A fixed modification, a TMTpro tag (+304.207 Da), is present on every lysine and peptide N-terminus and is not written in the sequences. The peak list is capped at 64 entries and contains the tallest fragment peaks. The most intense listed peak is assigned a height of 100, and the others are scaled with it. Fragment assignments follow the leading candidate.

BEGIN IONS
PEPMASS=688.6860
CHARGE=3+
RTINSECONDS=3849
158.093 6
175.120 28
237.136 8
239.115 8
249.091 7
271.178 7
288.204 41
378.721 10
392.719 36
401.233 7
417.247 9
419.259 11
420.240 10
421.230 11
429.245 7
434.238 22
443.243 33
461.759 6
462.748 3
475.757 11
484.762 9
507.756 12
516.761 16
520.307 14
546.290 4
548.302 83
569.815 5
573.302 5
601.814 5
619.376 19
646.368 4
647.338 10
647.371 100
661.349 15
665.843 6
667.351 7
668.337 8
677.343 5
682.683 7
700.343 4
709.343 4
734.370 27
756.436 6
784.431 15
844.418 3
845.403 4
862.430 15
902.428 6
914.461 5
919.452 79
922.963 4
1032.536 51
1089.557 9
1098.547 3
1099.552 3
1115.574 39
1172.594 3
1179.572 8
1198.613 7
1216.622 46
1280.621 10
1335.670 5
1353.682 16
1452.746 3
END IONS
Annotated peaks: y(1) +R (175.120) | y(2) +I (288.204) | y(3) +E (417.247) | y(4) +E (546.290) | y(5) +T (647.338) | y(6) +S (734.370) | y(7) +Q (862.430) | y(8) +G (919.452) | y(9) +L (1032.536) | y(10) +M[Oxidation] (1179.572) | y(11) +T (1280.621) | b(1) +N (419.259) | b(2) +E (548.302) | b(3) +V (647.371) | b(4) +H (784.431) | b(4)^2+ (392.719) | b(5)^2+ +T (443.243) | b(6)^2+ +M[Oxidation] (516.761) | b(7)^2+ +L (573.302) | b(8)^2+ +G (601.814) | b(9)^2+ +Q (665.843) | y(1)-NH3 (158.093) | y(2)-NH3 (271.178) | y(7)-H2O (844.418) | y(7)-NH3 (845.403) | y(8)-NH3 (902.428) | y(10)-CH4SO (1115.574) | y(11)-CH4SO (1216.622) | y(12)-CH4SO (1353.682) | y(13)-CH4SO (1452.746) | b(5)-H2O^2+ (434.238) | b(6)-H2O^2+ (507.756) | a(2) (520.307) | a(3) (619.376) | a(4) (756.436) | parent-CH4SO^3+ (667.351) | parent-H2O^3+ (682.683) | internal-VH (237.136) | internal-HT (239.115) | internal-TM[Oxidation] (249.091)
Putative peptide: NEVHTM[Oxidation]LGQSTEEIR
Confidence: firm, 99%
Chemical formula: C79[13C]7H143N23[15N]2O31S; Mass error: +4.0 ppm; Matched intensity: 84%; Backbone bonds with an ion: 14 of 14; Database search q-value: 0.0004; From protein: Apolipoprotein E (Apoe, P08226); Location: 130-144; Protein's organism: Mus musculus; Measured neutral mass: 2063.036 Da

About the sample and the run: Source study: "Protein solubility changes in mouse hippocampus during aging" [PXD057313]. Material from Mus musculus was analysed. Sample conditions: run type: fraction series; material: hippocampus; fraction: 34. Protein cleavage by trypsin. Fragmentation: HCD; instrument: Orbitrap Exploris 480.